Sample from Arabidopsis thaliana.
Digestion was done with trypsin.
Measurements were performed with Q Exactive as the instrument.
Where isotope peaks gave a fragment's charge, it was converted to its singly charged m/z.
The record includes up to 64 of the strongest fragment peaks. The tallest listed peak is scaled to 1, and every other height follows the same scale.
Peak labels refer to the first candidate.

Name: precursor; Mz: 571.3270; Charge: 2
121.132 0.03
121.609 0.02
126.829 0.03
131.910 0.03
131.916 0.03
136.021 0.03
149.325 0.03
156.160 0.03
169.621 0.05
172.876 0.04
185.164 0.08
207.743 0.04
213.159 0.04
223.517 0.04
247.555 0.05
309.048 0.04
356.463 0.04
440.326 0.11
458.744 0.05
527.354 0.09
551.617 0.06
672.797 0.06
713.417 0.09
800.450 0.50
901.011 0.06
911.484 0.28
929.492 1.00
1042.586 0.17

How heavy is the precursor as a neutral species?
(m/z − 1.00728) × 2 = 1140.639 Da.

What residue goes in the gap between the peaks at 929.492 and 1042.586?
With a residue mass of 113.084, leucine or isoleucine (L/I) matches the gap of 113.094.

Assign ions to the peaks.
929.492 is y9+ | 800.450 is y8+ | 911.484 is y9-H2O+ | 1042.586 is y10+ | 527.354 is y5+ | 713.417 is y7+ | 185.164 is a2+ | 213.159 is b2+

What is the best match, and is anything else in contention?
VLESGEPIGLK
Assignment confidence: 0.99
Next best: none close